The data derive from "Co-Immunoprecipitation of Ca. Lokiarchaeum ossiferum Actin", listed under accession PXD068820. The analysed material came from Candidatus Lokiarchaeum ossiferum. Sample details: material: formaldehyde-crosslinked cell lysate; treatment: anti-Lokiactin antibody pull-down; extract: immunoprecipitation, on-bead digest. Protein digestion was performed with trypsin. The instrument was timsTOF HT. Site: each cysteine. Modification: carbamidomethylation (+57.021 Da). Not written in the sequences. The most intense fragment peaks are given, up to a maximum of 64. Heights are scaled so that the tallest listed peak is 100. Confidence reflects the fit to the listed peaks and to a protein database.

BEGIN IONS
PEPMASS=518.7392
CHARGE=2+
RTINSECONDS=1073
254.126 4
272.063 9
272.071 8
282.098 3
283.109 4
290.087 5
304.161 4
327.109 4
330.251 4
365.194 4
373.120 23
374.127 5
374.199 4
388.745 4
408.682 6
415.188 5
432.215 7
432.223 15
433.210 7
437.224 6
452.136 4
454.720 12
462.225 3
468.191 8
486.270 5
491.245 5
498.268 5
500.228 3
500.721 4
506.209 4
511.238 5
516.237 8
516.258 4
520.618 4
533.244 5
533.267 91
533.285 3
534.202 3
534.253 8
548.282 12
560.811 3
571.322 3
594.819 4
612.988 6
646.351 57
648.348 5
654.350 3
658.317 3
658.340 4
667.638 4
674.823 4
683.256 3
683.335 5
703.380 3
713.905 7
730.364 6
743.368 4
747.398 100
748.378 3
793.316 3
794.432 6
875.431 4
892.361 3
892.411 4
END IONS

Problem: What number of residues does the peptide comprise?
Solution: Number of residues: 8.

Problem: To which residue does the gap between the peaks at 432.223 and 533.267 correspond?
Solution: Measured gap 101.044 versus residue mass 101.048: a match to threonine (T).

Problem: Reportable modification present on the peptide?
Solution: No modifications to list.

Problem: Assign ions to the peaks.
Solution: 747.398 [y6] | 533.267 [y4] | 646.351 [y5] | 373.120 [b3-H2O] | 432.223 [y3] | 516.237 [y4-NH3] | 272.071 [b2-H2O] | 415.188 [y3-NH3] | 304.161 [y2] | 365.194 [y6-H2O++] | 374.199 [y6++]

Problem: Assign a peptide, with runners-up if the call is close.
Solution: ECTLTQER (99%)

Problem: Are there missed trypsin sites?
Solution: Missed cleavages: none.

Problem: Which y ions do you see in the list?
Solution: y2, y3, y4, y5 and y6.

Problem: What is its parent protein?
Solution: Aminopeptidase (NEF87_002582, A0ABY6HVA7), residues 450 to 457.